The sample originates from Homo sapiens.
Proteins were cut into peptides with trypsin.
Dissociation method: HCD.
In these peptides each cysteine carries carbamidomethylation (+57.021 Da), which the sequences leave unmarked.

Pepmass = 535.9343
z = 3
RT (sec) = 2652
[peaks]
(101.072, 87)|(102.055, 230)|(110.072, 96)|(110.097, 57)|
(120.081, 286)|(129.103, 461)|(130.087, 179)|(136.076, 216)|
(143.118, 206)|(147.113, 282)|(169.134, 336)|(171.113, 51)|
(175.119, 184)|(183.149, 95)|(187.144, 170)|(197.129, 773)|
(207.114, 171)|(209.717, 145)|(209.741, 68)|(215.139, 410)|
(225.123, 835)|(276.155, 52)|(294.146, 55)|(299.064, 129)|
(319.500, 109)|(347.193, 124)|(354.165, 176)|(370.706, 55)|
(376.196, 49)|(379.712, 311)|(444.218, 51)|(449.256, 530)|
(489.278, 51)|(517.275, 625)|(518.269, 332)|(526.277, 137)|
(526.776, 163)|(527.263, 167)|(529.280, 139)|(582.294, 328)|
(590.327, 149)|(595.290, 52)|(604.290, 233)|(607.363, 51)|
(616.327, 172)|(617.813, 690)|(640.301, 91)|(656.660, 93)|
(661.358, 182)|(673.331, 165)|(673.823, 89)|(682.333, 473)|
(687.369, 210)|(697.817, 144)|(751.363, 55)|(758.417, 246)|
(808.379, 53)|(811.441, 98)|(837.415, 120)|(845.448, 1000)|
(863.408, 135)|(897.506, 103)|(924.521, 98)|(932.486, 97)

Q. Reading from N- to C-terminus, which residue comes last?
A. That is lysine (K).

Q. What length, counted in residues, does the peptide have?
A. Number of residues: 15.

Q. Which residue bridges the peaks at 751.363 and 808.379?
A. gap=57.016; residue=glycine (G); residue mass=57.021

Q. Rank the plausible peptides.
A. ELEAQRAGFGAEAEK
Certainty: 99%
Alternatives: none in contention

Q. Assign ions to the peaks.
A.
  147.113 y1
  276.155 y2
  347.193 y3
  604.290 y6
  751.363 y7
  808.379 y8
  518.269 y10^2
  582.294 y11^2
  617.813 y12^2
  682.333 y13^2
  129.103 y1-H2O
  130.087 y1-NH3
  673.331 y13-H2O^2
  673.823 y13-NH3^2
  225.123 b2-H2O
  354.165 b3-H2O
  837.415 b8-H2O
  102.055 a1
  215.139 a2
  101.072 imm(Q)
  120.081 imm(F)

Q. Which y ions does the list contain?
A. y1, y2, y3, y6, y7, y8, y10, y11, y12 and y13.

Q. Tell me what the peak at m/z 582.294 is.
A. The peak at m/z 582.294 belongs to y11^2, i.e. the last 11 residues (QRAGFGAEAEK), charge 2+.

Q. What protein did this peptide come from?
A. Serine/threonine-protein kinase TAO2 (TAOK2, Q9UL54), residues 527 to 541.